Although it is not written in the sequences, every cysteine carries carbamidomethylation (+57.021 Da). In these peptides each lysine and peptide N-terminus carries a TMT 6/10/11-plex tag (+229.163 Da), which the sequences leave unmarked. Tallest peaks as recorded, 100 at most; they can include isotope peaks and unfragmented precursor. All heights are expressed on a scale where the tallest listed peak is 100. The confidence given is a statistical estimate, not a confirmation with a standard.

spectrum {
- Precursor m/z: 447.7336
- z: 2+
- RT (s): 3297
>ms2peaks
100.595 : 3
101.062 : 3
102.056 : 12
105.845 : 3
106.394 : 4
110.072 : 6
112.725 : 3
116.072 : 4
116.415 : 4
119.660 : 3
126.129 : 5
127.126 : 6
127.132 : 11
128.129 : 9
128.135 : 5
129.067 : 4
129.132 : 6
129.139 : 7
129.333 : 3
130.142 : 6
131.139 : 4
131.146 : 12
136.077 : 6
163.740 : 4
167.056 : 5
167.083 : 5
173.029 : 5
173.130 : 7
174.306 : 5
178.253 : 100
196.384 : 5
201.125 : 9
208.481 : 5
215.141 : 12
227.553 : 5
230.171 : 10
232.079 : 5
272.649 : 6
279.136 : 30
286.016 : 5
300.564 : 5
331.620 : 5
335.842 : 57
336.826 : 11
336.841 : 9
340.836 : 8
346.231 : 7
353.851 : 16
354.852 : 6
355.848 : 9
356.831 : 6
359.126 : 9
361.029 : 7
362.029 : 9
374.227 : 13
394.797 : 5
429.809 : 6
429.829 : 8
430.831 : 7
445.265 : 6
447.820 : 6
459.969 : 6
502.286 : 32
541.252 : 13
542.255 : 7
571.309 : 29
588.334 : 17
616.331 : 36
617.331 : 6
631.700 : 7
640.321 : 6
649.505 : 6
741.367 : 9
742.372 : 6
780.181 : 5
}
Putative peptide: GSAGNPY
P(correct): 0.85
Not ruled out: other (0.15)
Intensity explained: 31%; Measured neutral mass: 893.453 Da; Order taken from the database: G1-S2, P6-Y7
Marked peaks: tag reporter at 126.129, tag reporter at 127.126, tag reporter at 127.132, tag reporter at 128.129, tag reporter at 128.135, tag reporter at 129.132, tag reporter at 129.139, tag reporter at 130.142, tag reporter at 131.139, tag reporter at 131.146, Imm-Y at 136.077, cleaved tag at 230.171, y2 at 279.136, a2 at 346.231, b2 at 374.227, b3 at 445.265, b4 at 502.286, a5 at 588.334, b5 at 616.331, b5 M+1 at 617.331

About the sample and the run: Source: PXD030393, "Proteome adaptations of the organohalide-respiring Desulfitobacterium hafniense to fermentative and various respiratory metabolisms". Sample: Desulfitobacterium hafniense DCB-2. The sample: strain: DCB-2; material: cells; extract: OFF-Gel peptide fraction; fraction: 03. Enzyme: trypsin. Precursors were fragmented using HCD; instrument: Orbitrap Fusion Lumos.